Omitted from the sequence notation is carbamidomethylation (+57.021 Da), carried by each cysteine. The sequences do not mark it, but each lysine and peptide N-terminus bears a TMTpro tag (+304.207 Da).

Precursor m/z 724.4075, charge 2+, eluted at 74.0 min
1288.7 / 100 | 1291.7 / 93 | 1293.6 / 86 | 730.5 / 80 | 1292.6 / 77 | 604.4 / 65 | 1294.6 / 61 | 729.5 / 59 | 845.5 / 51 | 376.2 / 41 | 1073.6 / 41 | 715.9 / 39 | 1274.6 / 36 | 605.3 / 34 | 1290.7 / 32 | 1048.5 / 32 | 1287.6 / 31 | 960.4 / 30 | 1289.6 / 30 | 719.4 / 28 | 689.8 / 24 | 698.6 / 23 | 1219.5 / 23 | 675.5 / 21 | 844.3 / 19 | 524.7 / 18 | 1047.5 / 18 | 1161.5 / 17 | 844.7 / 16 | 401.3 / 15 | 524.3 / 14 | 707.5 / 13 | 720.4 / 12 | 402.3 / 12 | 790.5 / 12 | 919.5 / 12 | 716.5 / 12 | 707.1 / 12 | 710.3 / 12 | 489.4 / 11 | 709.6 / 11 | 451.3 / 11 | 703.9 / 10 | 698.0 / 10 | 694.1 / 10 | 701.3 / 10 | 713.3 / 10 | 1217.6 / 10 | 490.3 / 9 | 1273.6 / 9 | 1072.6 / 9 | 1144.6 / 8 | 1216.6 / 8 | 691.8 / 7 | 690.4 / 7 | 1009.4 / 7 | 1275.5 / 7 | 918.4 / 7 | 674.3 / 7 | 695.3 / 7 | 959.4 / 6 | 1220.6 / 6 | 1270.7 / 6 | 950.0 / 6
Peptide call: AIDDAQELLR, near certain
Modified residues: only the fixed ones
Elemental formula: C56[13C]7H107N15[15N]2O21
Intensity explained: 25%
Protein match: Transcriptional regulator, TetR family (KY5_0724c, A0A291Q2B2)
Protein's organism: Streptomyces formicae
Measured neutral mass: 1446.800 Da
Annotated peaks: 401.3 = y3, 729.5 = y6, 844.3 = y7, 959.4 = y8, 1072.6 = y9, 376.2 = b1, 489.4 = b2, 604.4 = b3, 719.4 = b4, 790.5 = b5, 918.4 = b6, 1047.5 = b7, 1273.6 = b9, 701.3 = b4-H2O, 715.9 = parent-H2O++, 605.3 = b3 isotope, 720.4 = b4 isotope

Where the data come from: Species sampled: Streptomyces formicae. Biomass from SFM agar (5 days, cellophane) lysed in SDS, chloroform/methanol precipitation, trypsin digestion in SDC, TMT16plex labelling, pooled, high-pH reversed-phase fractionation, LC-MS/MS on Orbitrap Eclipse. Sample conditions: material: whole-cell biomass; medium: SFM agar; time: 5 days growth. Digestion was done with trypsin. Peptides were fragmented with CID and the spectra were recorded on Orbitrap Eclipse. Fragment m/z values are accurate only to about 0.5.